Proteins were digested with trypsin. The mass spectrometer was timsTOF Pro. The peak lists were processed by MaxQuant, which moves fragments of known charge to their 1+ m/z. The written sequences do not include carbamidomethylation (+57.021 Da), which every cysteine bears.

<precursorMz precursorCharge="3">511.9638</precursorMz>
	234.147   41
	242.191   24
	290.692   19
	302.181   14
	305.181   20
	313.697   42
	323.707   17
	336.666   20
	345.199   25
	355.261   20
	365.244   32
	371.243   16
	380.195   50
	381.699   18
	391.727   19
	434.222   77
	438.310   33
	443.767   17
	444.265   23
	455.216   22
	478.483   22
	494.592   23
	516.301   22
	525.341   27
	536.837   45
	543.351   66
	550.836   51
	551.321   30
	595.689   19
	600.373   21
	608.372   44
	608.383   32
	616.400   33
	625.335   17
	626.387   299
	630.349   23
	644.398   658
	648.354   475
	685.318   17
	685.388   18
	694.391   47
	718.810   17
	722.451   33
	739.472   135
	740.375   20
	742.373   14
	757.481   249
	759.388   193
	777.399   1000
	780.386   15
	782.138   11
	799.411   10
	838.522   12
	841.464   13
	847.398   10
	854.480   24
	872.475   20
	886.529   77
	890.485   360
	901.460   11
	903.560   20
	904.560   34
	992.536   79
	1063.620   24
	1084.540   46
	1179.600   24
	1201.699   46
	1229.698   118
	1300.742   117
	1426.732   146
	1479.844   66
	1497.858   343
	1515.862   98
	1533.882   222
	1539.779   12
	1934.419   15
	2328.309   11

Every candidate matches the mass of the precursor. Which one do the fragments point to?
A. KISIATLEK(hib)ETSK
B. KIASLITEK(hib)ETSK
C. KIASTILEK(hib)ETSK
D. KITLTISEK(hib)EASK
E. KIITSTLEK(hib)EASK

E; KIITSTLEK(hib)EASK.

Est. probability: 0.90
Fragment ions: 234.15 -> y2 | 305.18 -> y3 | 434.22 -> y4 | 648.35 -> y5 | 777.40 -> y6 | 890.49 -> y7 | 1179.60 -> y10 | 242.19 -> b2 | 543.35 -> b5 | 644.40 -> b6 | 757.48 -> b7 | 886.53 -> b8 | 443.77 -> b8(2+) | 550.84 -> b9(2+) | 1229.70 -> b10 | 1300.74 -> b11 | 694.39 -> b12(2+) | 630.35 -> y5-H2O | 759.39 -> y6-H2O | 380.20 -> y6-H2O(2+) | 872.48 -> y7-H2O | 438.31 -> b4-H2O | 525.34 -> b5-H2O | 626.39 -> b6-H2O | 313.70 -> b6-H2O(2+) | 739.47 -> b7-H2O | 685.39 -> b12-H2O(2+) | 616.40 -> a6 | 1201.70 -> a10 | 1533.88 -> precursor